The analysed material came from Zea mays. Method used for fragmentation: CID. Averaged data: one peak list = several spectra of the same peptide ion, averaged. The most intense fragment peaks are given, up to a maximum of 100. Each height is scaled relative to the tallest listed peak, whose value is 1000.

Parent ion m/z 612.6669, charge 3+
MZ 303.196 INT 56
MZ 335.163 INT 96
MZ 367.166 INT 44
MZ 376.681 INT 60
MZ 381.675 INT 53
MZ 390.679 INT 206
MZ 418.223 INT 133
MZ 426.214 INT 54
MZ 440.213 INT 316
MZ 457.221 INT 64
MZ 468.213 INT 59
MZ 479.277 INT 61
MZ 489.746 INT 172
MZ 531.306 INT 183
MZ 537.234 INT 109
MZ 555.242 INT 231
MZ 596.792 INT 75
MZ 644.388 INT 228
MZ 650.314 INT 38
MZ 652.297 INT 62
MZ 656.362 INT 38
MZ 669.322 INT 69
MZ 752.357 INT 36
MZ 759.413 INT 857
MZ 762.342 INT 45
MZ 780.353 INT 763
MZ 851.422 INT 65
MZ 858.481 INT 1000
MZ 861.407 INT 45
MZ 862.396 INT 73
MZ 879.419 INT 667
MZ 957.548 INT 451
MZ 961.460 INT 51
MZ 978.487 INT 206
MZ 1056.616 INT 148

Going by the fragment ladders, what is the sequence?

The precursor ion at m/z 612.6669 carries charge 3+, so its neutral mass is 1834.979 Da.

y ions, from the C-terminus, starting at water plus a proton (19.018):
y? 303.196: +284.178 = a gap, perhaps K + R, or Q + R
y? 418.223: +115.027 = D
y? 531.306: +113.083 = L/I
y? 644.388: +113.082 = L/I
y? 759.413: +115.025 = D
y? 858.481: +99.068 = V
y? 957.548: +99.067 = V
y? 1056.616: +99.068 = V
Taking the last y ion from MH+ leaves 779.37 = a gap (residues unknown)

b ions in order from the N-terminus, measured from a proton (1.007):
b? 367.166: +366.159 = a gap (residues unknown)
b? 468.213: +101.047 = T
b? 555.242: +87.029 = S
b? 652.297: +97.055 = P
b? 780.353: +128.056 = Q
b? 879.419: +99.066 = V
b? 978.487: +99.068 = V

What the steps support is (366.159 Da)TSPQVVVDLLD(284.178 Da); they leave the rest open. Read L as L or I.

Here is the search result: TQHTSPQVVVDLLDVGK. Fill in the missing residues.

366.159 Da is TQH, whose residues add up to 366.165.
284.178 Da is VGK, whose residues add up to 284.185.
Whole peptide: calculated 1834.979 Da, measured 1834.979.

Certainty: 0.99
Fragment annotation:
- 303.196: y3
- 367.166: b3
- 381.675: b7-H2O(2+)
- 390.679: b7(2+)
- 418.223: y4
- 440.213: b8(2+)
- 457.221: int. DLLD
- 468.213: b4
- 479.277: y9(2+)
- 489.746: b9(2+)
- 531.306: y5
- 537.234: b5-H2O
- 555.242: b5
- 596.792: b11(2+)
- 644.388: y6
- 652.297: b6
- 752.357: a7
- 759.413: y7
- 762.342: b7-H2O
- 780.353: b7
- 851.422: a8
- 858.481: y8
- 861.407: b8-H2O
- 862.396: b8-NH3
- 879.419: b8
- 957.548: y9
- 961.460: b9-NH3
- 978.487: b9
- 1056.616: y10